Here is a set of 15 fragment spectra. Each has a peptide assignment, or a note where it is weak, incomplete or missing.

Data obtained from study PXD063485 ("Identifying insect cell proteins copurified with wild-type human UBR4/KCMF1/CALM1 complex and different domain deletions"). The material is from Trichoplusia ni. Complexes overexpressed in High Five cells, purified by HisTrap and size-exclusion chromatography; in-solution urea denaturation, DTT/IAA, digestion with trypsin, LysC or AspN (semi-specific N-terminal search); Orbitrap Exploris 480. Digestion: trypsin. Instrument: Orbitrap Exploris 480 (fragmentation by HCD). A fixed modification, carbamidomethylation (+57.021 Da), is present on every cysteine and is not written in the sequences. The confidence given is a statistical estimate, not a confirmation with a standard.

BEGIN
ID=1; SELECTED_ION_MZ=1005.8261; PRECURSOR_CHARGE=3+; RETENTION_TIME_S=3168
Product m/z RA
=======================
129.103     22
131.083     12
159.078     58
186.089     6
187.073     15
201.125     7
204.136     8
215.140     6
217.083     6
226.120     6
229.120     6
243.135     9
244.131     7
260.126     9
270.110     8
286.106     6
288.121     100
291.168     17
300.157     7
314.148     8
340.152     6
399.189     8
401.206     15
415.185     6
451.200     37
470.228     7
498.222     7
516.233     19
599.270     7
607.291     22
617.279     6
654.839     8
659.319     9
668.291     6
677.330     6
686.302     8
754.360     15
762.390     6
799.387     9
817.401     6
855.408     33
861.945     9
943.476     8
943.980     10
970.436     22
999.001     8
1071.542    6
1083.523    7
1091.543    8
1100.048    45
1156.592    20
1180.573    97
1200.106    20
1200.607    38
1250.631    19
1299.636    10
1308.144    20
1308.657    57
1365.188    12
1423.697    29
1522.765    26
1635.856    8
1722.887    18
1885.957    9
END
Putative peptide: TGELDTSLGQQYSIVDKPIDTFGVCSGK
Match confidence: secure, 99%
Backbone bonds with an ion: 23 of 27
Neutral mass: 3014.456 Da
Residues whose order the peaks leave open: T1-G2, G23-V24, G27-K28
Identified fragments: {"129.10": "y1-H2O", "131.08": "a2", "159.08": "b2", "186.09": "internal-GQ", "187.07": "internal-GE", "201.13": "internal-SL", "204.14": "y2", "215.14": "internal-EL-CO", "217.08": "internal-DT", "229.12": "internal-LD", "243.14": "internal-EL", "244.13": "internal-DK", "260.13": "a3", "270.11": "b3-H2O", "288.12": "b3", "291.17": "y3", "300.16": "internal-GEL", "314.15": "internal-GQQ", "401.21": "b4", "415.19": "internal-GELD", "451.20": "y4", "498.22": "b5-H2O", "516.23": "b5", "599.27": "b6-H2O", "607.29": "y6", "617.28": "b6", "654.84": "y12^2+", "686.30": "b7-H2O", "754.36": "y7", "799.39": "b8-H2O", "817.40": "b8", "855.41": "y8", "861.95": "y16^2+", "943.48": "y17^2+", "943.98": "y17^2+ isotope", "970.44": "y9", "999.00": "y18-NH3^2+", "1071.54": "y19^2+", "1083.52": "y10", "1091.54": "y20-NH3^2+", "1100.05": "y20^2+", "1156.59": "y21^2+", "1180.57": "y11", "1200.11": "y22^2+", "1200.61": "y22^2+ isotope", "1250.63": "y23^2+", "1299.64": "y24-NH3^2+", "1308.14": "y24^2+", "1308.66": "y24^2+ isotope", "1423.70": "y13", "1522.77": "y14", "1635.86": "y15", "1722.89": "y16", "1885.96": "y17"}

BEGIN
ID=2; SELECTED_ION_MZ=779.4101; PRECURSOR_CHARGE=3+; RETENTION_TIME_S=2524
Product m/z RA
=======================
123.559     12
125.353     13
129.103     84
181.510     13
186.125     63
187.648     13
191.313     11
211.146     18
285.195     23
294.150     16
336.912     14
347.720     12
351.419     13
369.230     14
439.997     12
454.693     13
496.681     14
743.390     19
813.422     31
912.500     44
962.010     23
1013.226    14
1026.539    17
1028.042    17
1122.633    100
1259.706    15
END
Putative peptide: GKVELCYNIHPLVAGNTTPPR
Match confidence: probable, 90%
Backbone bonds with an ion: 8 of 20
Neutral mass: 2335.208 Da
Residues whose order the peaks leave open: G1-K2, L5-I9, P11-L12, A14-T18, P19-R21
Identified fragments: {"186.13": "b2", "211.15": "internal-PL", "285.20": "b3", "369.23": "y3", "813.42": "y8", "912.50": "y9", "962.01": "y17^2+", "1026.54": "y18^2+", "1122.63": "y11", "1259.71": "y12"}

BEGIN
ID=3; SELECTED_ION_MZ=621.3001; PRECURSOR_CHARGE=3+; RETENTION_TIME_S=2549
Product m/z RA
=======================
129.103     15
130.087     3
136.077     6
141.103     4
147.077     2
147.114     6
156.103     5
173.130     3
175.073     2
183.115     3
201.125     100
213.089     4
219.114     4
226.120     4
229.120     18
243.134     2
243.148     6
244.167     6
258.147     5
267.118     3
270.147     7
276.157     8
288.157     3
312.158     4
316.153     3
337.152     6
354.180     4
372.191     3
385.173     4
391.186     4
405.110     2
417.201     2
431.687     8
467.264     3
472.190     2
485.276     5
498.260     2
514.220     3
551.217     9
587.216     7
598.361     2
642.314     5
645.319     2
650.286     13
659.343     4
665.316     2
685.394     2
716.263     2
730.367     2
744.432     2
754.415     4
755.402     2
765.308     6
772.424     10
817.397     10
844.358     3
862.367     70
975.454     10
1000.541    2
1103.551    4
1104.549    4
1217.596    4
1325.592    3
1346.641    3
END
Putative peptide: DISSIENKIPDVCDEK
Match confidence: secure, 99%
Backbone bonds with an ion: 14 of 15
Neutral mass: 1860.878 Da
Residues whose order the peaks leave open: D1-I2
Identified fragments: {"129.10": "y1-H2O", "130.09": "y1-NH3", "147.08": "internal-SS-CO", "147.11": "y1", "175.07": "internal-SS", "201.13": "a2", "213.09": "internal-PD", "229.12": "b2", "243.13": "internal-IE", "243.15": "internal-NK", "258.15": "y2-H2O", "276.16": "y2", "288.16": "a3", "312.16": "internal-PDV", "316.15": "b3", "354.18": "internal-ENK-H2O", "372.19": "internal-ENK", "385.17": "b4-H2O", "391.19": "y3", "405.11": "internal-CDE", "417.20": "internal-SSIE", "431.69": "y7^2+", "472.19": "internal-PDVC", "485.28": "internal-IENK", "498.26": "b5-H2O", "551.22": "y4", "587.22": "internal-PDVCD", "645.32": "b6", "650.29": "y5", "665.32": "y11-NH3^2+", "716.26": "internal-PDVCDE", "730.37": "y12^2+", "765.31": "y6", "817.40": "y14^2+", "844.36": "y7-H2O", "862.37": "y7", "975.45": "y8", "1000.54": "b9", "1103.55": "y9", "1104.55": "y9 isotope", "1217.60": "y10", "1346.64": "y11"}

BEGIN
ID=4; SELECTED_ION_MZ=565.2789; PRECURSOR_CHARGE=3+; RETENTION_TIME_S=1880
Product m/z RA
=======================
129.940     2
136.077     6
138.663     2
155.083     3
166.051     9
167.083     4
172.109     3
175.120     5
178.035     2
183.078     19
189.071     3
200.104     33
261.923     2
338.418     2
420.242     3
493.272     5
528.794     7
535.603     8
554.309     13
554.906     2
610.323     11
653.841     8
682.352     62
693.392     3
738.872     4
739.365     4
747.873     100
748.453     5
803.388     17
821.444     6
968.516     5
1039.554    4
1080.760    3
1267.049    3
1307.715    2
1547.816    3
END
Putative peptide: AQMGSYAFQRPPNAR
Match confidence: secure, 99%
Backbone bonds with an ion: 8 of 14
Neutral mass: 1692.815 Da
Residues whose order the peaks leave open: A1-Q2, F8-R10, P11-A14
Identified fragments: {"136.08": "Y immonium", "172.11": "a2", "175.12": "y1", "183.08": "b2-NH3", "189.07": "internal-MG", "200.10": "b2", "493.27": "y8^2+", "528.79": "y9^2+", "554.31": "y5", "610.32": "y10^2+", "653.84": "y11^2+", "682.35": "y12^2+", "738.87": "y13-H2O^2+", "739.37": "y13-NH3^2+", "747.87": "y13^2+", "803.39": "y14-NH3^2+", "821.44": "y7-NH3", "968.52": "y8-NH3", "1039.55": "y9-NH3"}

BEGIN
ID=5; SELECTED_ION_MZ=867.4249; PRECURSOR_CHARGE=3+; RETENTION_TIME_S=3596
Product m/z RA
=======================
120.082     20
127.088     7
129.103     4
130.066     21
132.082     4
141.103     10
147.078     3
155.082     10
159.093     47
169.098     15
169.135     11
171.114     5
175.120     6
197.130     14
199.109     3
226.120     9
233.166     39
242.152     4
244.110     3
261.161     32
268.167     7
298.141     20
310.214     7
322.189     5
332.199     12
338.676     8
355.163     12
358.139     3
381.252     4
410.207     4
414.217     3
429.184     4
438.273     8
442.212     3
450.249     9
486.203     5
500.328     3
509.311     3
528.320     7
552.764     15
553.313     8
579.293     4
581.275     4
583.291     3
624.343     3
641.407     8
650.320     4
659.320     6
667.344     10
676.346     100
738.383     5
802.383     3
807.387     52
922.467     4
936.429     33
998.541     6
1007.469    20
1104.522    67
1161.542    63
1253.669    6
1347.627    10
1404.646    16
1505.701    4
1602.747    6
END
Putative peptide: FIAPVIQDNPTGWGPAEMPEQFR
Match confidence: secure, 99%
Backbone bonds with an ion: 18 of 22
Neutral mass: 2599.253 Da
Residues whose order the peaks leave open: F1-I2, P4-V5, Q7-N9
Identified fragments: {"120.08": "F immonium", "127.09": "internal-GP-CO", "141.10": "internal-AP-CO", "155.08": "internal-GP", "159.09": "W immonium", "169.10": "internal-AP", "169.14": "internal-PV-CO", "171.11": "internal-PT-CO", "175.12": "y1", "197.13": "internal-PV", "199.11": "internal-PT", "226.12": "internal-GPA", "233.17": "a2", "242.15": "internal-IQ", "244.11": "internal-GW", "261.16": "b2", "268.17": "internal-APV", "298.14": "internal-PAE", "310.21": "internal-PVI", "322.19": "y2", "332.20": "b3", "338.68": "y5^2+", "355.16": "internal-PEQ", "358.14": "internal-QDN", "381.25": "internal-IAPV", "429.18": "internal-PAEM", "438.27": "internal-PVIQ", "442.21": "internal-PTGW", "450.25": "y3", "486.20": "internal-MPEQ", "500.33": "a5", "528.32": "b5", "552.76": "y9^2+", "579.29": "y4", "581.28": "y10^2+", "641.41": "b6", "659.32": "y5-NH3", "667.34": "internal-PVIQDN", "676.35": "y5", "807.39": "y6", "936.43": "y7", "998.54": "b9", "1007.47": "y8", "1104.52": "y9", "1161.54": "y10", "1253.67": "b12", "1347.63": "y11", "1404.65": "y12", "1505.70": "y13", "1602.75": "y14"}

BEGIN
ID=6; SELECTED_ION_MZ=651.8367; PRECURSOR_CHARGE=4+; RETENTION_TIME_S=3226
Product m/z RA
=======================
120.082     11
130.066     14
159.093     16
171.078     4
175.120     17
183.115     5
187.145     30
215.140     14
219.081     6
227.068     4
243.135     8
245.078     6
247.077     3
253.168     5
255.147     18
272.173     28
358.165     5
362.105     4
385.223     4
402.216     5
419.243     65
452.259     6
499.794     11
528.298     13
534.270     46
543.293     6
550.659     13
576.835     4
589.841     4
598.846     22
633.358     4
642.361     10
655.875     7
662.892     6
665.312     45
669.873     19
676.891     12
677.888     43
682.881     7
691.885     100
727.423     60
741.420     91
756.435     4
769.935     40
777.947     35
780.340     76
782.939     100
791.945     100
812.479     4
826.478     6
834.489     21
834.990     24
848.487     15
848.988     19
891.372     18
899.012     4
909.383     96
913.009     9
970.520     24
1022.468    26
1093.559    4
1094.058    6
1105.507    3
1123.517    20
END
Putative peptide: IRDASVTVRPTWVTIEDMDFPR
Match confidence: secure, 99%
Backbone bonds with an ion: 15 of 21
Neutral mass: 2603.318 Da
Residues whose order the peaks leave open: I1-D3, A4-S5, T7-R9, P10-T11
Identified fragments: {"120.08": "F immonium", "159.09": "W immonium", "175.12": "y1", "187.15": "internal-TI-CO", "215.14": "internal-TI", "219.08": "internal-DM-CO", "227.07": "internal-ED-H2O", "243.14": "internal-IE", "245.08": "internal-ED", "247.08": "internal-DM", "253.17": "b2-NH3", "255.15": "y2-NH3", "272.17": "y2", "358.17": "internal-IED", "362.11": "internal-DMD", "385.22": "b3", "402.22": "y3-NH3", "419.24": "y3", "499.79": "b9^2+", "528.30": "b14^3+", "534.27": "y4", "543.29": "b5", "589.84": "b11-H2O^2+", "598.85": "b11^2+", "642.36": "b6", "665.31": "y5", "682.88": "b12-H2O^2+", "691.89": "b12^2+", "741.42": "b13^2+", "780.34": "y6", "782.94": "b14-H2O^2+", "791.95": "b14^2+", "848.49": "b15^2+", "848.99": "b15^2+ isotope", "891.37": "y7-H2O", "909.38": "y7", "913.01": "b16^2+", "970.52": "b17^2+", "1022.47": "y8", "1093.56": "b19^2+", "1094.06": "b19^2+ isotope", "1105.51": "y9-H2O", "1123.52": "y9"}

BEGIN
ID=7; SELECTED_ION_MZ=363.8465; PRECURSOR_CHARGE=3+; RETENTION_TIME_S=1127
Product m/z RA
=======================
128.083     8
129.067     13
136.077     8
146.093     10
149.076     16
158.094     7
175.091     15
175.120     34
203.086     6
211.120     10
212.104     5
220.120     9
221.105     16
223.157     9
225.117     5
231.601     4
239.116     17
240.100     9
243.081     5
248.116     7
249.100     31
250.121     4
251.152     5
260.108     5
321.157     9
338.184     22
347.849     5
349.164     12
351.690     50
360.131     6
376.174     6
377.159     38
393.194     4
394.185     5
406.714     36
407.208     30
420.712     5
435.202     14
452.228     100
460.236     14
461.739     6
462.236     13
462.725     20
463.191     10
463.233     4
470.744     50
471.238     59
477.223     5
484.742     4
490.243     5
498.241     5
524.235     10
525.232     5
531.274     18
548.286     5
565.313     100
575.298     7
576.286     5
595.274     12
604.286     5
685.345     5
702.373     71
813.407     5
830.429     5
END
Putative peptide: MQQHINYR
Match confidence: secure, 99%
Backbone bonds with an ion: 6 of 7
Neutral mass: 1088.518 Da
Residues whose order the peaks leave open: M1-Q2
Identified fragments: {"136.08": "Y immonium", "158.09": "y1-NH3", "175.12": "y1", "223.16": "internal-HI-CO", "243.08": "b2-NH3", "251.15": "internal-HI", "260.11": "b2", "321.16": "y2-NH3", "338.18": "y2", "351.69": "y5^2+", "394.19": "internal-QQH", "407.21": "y6-NH3^2+", "435.20": "y3-NH3", "452.23": "y3", "471.24": "y7-NH3^2+", "525.23": "b4", "548.29": "y4-NH3", "565.31": "y4", "685.35": "y5-NH3", "702.37": "y5", "813.41": "y6-NH3", "830.43": "y6"}

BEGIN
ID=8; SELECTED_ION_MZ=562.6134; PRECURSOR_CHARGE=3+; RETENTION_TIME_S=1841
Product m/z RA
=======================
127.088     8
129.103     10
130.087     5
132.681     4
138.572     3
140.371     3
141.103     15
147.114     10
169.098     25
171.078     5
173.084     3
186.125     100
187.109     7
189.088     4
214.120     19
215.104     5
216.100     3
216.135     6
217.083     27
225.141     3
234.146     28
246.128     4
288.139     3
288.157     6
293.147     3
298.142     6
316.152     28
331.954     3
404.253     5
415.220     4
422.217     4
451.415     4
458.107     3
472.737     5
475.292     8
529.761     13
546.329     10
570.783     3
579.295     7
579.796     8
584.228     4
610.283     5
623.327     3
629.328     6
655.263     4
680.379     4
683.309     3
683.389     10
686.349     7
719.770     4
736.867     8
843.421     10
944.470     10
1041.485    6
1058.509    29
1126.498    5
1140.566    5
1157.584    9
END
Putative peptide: NVTDVVNTCHAAGISK
Match confidence: secure, 99%
Backbone bonds with an ion: 12 of 15
Neutral mass: 1684.818 Da
Residues whose order the peaks leave open: N1-V2, D4-V5, G13-I14
Identified fragments: {"129.10": "y1-H2O", "130.09": "y1-NH3", "147.11": "y1", "186.13": "a2", "187.11": "internal-DV-CO", "189.09": "internal-TD-CO", "214.12": "b2", "215.10": "internal-DV", "216.10": "internal-NT", "216.14": "y2-H2O", "217.08": "internal-TD", "234.15": "y2", "298.14": "b3-NH3", "316.15": "internal-VTD", "404.25": "y4", "415.22": "internal-VTDV", "422.22": "y8^2+", "472.74": "y9^2+", "475.29": "y5", "529.76": "y10^2+", "546.33": "y6", "570.78": "y11-NH3^2+", "579.30": "y11^2+", "579.80": "y11^2+ isotope", "683.39": "y7", "686.35": "y13^2+", "736.87": "y14^2+", "843.42": "b8", "944.47": "y9", "1041.49": "y10-NH3", "1058.51": "y10", "1140.57": "y11-NH3", "1157.58": "y11"}

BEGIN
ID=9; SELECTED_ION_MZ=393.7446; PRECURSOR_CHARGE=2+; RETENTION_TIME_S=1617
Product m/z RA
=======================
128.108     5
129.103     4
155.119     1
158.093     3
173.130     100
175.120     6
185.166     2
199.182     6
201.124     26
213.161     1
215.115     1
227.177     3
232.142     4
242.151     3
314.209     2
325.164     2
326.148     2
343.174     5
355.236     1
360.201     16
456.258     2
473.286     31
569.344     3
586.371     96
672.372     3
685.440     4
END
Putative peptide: TVLLQGR
Match confidence: probable, 95%
Backbone bonds with an ion: 6 of 6
Neutral mass: 785.475 Da
Residues whose order the peaks leave open: none
Identified fragments: {"158.09": "y1-NH3", "173.13": "a2", "175.12": "y1", "185.17": "internal-VL-CO", "199.18": "internal-LL-CO", "201.12": "b2", "213.16": "internal-VL", "215.12": "y2-NH3", "227.18": "internal-LL", "232.14": "y2", "242.15": "internal-LQ", "314.21": "b3", "343.17": "y3-NH3", "355.24": "internal-LLQ", "360.20": "y3", "456.26": "y4-NH3", "473.29": "y4", "569.34": "y5-NH3", "586.37": "y5", "685.44": "y6"}

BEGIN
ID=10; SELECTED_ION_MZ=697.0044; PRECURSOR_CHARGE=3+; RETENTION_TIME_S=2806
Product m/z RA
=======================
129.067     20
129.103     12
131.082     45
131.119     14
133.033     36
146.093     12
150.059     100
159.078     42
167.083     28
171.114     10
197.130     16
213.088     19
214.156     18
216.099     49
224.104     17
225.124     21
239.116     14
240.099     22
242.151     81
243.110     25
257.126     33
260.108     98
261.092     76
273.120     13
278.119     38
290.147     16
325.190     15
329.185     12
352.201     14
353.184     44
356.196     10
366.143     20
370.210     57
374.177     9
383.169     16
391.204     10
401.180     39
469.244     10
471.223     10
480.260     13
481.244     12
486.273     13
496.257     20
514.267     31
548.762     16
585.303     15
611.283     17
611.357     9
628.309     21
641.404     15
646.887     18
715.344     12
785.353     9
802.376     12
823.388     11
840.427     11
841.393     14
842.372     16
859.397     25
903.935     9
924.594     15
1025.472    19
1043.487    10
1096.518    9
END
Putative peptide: none found
Neutral mass: 2087.991 Da

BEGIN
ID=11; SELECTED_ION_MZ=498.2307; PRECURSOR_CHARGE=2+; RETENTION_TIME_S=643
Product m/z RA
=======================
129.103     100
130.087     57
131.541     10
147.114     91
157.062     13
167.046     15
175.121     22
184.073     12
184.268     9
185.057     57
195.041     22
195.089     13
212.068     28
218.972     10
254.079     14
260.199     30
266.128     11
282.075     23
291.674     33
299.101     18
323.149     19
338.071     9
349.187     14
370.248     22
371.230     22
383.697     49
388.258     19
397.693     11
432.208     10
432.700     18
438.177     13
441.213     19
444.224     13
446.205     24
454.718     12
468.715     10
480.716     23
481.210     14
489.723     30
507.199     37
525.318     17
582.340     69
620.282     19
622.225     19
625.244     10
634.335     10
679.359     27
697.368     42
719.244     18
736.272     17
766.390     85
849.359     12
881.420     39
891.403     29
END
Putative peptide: none found
Neutral mass: 994.447 Da

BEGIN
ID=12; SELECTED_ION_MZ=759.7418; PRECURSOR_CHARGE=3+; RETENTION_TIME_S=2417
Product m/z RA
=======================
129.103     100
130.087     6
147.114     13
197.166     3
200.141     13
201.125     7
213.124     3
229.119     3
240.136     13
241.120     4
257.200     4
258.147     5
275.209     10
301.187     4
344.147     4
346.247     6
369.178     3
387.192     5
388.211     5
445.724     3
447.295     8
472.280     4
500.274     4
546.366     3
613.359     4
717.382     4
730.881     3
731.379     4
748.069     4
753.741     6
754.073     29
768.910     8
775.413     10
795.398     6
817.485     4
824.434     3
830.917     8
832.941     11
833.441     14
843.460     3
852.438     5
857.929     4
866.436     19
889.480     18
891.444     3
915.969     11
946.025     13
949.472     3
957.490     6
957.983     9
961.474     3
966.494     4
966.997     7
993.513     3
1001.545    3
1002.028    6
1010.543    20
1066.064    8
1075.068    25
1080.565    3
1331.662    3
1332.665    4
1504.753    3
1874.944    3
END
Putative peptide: unknown
Neutral mass: 2276.204 Da

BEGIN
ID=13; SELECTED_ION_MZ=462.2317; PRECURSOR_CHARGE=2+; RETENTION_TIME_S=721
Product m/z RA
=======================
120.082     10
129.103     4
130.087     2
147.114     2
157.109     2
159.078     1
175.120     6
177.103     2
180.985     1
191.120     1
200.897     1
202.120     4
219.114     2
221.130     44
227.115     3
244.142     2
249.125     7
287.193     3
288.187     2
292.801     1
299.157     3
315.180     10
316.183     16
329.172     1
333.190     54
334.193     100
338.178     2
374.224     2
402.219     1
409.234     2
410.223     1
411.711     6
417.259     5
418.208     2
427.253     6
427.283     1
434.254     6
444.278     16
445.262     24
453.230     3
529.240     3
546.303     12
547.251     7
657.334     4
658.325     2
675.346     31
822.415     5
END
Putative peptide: TFEENRK
Match confidence: probable, 90%
Backbone bonds with an ion: 5 of 6
Neutral mass: 922.449 Da
Residues whose order the peaks leave open: N5-R6
Identified fragments: {"120.08": "F immonium", "129.10": "y1-H2O", "130.09": "y1-NH3", "147.11": "y1", "221.13": "a2", "249.13": "b2", "329.17": "y5-H2O^2+", "338.18": "y5^2+", "411.71": "y6^2+", "417.26": "y3", "453.23": "parent-H2O^2+", "529.24": "internal-EENR", "546.30": "y4", "657.33": "y5-H2O", "658.33": "y5-NH3", "675.35": "y5", "822.42": "y6"}

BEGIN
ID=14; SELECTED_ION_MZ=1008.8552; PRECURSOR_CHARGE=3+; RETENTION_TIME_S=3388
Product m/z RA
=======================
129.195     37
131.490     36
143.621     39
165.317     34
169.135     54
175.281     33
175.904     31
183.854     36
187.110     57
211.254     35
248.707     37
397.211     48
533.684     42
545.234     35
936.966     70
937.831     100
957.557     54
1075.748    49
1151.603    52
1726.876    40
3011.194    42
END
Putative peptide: no reliable match
Neutral mass: 3023.544 Da

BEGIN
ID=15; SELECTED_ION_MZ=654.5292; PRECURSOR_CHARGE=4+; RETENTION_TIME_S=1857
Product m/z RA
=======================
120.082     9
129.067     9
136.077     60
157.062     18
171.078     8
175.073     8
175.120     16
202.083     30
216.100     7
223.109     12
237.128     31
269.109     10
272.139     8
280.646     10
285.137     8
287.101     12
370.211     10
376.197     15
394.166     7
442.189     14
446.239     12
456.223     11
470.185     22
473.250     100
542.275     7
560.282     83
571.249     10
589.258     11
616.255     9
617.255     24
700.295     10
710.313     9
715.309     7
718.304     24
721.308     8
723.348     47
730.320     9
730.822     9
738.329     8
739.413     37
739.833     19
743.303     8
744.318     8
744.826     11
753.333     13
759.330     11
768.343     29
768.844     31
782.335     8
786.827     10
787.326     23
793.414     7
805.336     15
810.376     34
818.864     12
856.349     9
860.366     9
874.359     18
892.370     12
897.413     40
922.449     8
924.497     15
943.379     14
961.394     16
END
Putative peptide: no confident match
Neutral mass: 2614.088 Da